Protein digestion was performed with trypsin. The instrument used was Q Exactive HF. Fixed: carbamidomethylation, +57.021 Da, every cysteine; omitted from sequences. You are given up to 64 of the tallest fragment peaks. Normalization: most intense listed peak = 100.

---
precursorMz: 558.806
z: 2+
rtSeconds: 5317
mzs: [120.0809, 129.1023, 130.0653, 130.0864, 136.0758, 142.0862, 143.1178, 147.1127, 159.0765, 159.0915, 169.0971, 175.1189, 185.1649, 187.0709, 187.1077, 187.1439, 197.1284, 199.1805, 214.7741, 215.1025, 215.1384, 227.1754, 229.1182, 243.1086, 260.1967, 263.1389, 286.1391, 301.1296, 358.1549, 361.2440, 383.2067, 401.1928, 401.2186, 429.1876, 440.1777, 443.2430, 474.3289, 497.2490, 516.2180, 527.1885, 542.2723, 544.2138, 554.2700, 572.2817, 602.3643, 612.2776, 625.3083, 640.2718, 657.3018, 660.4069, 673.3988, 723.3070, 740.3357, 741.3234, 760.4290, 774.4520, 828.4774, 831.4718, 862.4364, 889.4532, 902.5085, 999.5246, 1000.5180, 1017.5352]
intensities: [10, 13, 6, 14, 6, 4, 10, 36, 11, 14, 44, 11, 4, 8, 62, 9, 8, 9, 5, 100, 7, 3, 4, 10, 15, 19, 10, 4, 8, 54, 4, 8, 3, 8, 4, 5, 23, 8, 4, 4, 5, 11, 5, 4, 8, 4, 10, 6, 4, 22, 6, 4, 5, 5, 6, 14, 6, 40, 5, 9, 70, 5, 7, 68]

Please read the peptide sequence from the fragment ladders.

With m/z 558.806 and charge 2+, the precursor has a neutral mass of 1115.597 Da.

y series | from C-terminus | start H2O + H+ (19.018):
y1 147.1127: +128.0949 = K
y2 260.1967: +113.0840 = L/I
y3 361.2440: +101.0473 = T
y4 474.3289: +113.0849 = L/I
y5 660.4069: +186.0780 = W
y6 774.4520: +114.0451 = N
y7 831.4718: +57.0198 = G
y8 902.5085: +71.0367 = A
y9 1017.5352: +115.0267 = D
Gap from the last y ion to MH+: 99.07 = V

In the b series, reading runs from the N-terminus and begins at a proton (1.007):
b2 215.1025: +214.0952 = a gap that may be D + V (this step gives no order)
b3 286.1391: +71.0366 = A

matched_peptide = VDAGNWITIK; calculated_mass = 1115.598 Da. Telling L from I takes more than these masses.

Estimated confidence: 99%
Ion assignments: y1 147.11, y2 260.20, y3 361.24, y4 474.33, y5 660.41, y6 774.45, y7 831.47, y8 902.51, y9 1017.54, b2 215.10, b3 286.14, y1-H2O 129.10, y1-NH3 130.09, y8-NH3 2+ 443.24, y9-H2O 999.52, y9-NH3 1000.52, b5-NH3 440.18, a2 187.11, int DA-CO 159.08, int DA 187.07, int IT-CO 187.14, int IT-H2O 197.13, int IT 215.14, int AGN 243.11, int NW 301.13, int WIT-H2O 383.21, int WIT 401.22, int AGNW 429.19, W immonium 159.09